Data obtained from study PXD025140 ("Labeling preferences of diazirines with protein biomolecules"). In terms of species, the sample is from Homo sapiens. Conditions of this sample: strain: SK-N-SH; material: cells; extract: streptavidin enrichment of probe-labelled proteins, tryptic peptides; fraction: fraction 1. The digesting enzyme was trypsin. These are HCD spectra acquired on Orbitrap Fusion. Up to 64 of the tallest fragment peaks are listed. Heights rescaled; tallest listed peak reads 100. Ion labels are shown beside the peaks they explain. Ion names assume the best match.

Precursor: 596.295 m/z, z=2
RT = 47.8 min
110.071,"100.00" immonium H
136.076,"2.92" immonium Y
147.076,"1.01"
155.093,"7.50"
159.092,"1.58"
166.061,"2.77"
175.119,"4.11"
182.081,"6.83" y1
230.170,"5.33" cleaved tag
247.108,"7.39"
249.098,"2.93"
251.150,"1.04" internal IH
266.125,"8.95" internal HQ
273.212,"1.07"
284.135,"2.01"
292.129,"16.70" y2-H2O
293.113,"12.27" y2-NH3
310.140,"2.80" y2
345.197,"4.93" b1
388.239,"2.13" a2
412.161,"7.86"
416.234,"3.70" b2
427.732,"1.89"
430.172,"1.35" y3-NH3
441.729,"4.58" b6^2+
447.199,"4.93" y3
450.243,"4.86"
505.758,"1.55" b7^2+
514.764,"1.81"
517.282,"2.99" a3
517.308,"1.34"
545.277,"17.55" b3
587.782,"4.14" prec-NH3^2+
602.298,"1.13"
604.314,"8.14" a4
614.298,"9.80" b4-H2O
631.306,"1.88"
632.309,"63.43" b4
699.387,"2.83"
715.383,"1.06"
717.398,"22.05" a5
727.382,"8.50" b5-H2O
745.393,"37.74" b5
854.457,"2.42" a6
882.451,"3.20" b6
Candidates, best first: {"[TMT6plex]-DAESIHQY": "very strong"}
Calculated monoisotopic mass: 1190.5771 Da; Cleavages seen: 7 of 7; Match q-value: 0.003; Protein: Puromycin-sensitive aminopeptidase (NPEPPS, P55786); Position in protein: 901-908; Observed mass: 1190.575 Da